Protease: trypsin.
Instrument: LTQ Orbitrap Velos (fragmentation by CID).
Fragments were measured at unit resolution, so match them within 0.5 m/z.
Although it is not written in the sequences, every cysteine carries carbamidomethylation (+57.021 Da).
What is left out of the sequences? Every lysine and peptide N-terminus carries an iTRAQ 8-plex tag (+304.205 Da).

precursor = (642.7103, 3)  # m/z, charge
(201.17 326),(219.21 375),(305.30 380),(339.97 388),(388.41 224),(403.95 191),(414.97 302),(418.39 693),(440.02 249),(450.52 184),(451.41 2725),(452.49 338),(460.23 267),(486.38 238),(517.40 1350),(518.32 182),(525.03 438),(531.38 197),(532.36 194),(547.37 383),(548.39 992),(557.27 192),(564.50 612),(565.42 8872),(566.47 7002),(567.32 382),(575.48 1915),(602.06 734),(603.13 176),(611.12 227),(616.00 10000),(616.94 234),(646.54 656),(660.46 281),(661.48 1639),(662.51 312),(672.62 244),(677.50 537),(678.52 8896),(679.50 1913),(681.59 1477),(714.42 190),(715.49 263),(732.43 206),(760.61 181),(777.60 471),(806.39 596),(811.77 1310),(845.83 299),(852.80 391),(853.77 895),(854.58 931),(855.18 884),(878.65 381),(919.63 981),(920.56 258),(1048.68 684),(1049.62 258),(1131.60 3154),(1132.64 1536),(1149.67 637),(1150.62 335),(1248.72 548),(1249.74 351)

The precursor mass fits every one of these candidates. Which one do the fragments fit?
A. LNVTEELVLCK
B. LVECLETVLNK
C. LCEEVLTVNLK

LVECLETVLNK, listed as B. Count the b and y ions that match: 5 for A, 15 for B and 11 for C.

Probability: 99%
Identified fragments:
451.41 → y(1)
565.42 → y(2)
678.52 → y(3)
339.97 → y(3) 2+
777.60 → y(4)
878.65 → y(5)
440.02 → y(5) 2+
418.39 → b(1)
517.40 → b(2)
646.54 → b(3)
806.39 → b(4)
919.63 → b(5)
1048.68 → b(6)
525.03 → b(6) 2+
1149.67 → b(7)
575.48 → b(7) 2+
1248.72 → b(8)
681.59 → b(9) 2+
547.37 → y(2)-H2O
548.39 → y(2)-NH3
660.46 → y(3)-H2O
661.48 → y(3)-NH3
1131.60 → b(7)-H2O
616.00 → b(8)-H2O 2+
672.62 → b(9)-H2O 2+
452.49 → y(1) 13C
518.32 → b(2) 13C
662.51 → y(3)-NH3 13C
679.50 → y(3) 13C
920.56 → b(5) 13C
1049.62 → b(6) 13C
1132.64 → b(7)-H2O 13C
1150.62 → b(7) 13C
1249.74 → b(8) 13C